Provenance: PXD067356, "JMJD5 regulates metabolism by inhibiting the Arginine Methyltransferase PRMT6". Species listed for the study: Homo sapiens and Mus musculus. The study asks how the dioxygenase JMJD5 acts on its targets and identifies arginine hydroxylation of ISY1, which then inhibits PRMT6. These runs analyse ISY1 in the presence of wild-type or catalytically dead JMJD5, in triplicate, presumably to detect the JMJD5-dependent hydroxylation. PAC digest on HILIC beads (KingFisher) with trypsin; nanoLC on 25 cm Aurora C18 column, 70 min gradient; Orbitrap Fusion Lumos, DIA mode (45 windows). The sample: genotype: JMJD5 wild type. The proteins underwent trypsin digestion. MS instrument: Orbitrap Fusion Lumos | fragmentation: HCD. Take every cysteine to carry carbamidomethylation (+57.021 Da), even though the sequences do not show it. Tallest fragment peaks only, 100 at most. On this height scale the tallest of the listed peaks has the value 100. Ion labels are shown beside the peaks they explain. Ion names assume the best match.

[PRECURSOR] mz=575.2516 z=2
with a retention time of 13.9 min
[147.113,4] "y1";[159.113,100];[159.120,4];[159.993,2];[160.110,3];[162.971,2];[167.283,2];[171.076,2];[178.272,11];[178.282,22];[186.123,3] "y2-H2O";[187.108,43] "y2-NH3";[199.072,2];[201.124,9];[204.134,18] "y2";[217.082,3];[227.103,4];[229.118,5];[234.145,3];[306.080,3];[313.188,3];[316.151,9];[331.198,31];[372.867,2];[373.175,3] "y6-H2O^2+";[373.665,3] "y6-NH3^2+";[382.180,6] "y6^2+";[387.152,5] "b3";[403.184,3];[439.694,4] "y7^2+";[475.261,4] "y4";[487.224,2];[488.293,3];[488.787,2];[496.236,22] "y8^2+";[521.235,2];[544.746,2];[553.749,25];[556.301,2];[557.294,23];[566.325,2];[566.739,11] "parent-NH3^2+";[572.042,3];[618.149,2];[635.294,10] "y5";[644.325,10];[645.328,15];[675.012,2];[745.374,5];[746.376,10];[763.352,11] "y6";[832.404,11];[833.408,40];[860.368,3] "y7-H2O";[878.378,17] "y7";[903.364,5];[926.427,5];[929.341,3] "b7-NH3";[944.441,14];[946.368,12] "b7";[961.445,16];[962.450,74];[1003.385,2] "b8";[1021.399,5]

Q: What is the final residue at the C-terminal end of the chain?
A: Lysine, symbol K.

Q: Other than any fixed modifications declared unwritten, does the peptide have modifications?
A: Yes. Modification entry: carbamylation on the N-terminus.

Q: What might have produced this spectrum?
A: [Carbamyl]-DLDQCRDGK (90%)

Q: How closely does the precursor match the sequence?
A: +0.5 ppm, based on a calculated m/z of 575.2513.

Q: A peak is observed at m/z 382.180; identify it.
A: The identity of the m/z 382.180 peak is y6^2+: the last 6 residues (QCRDGK), charge 2+.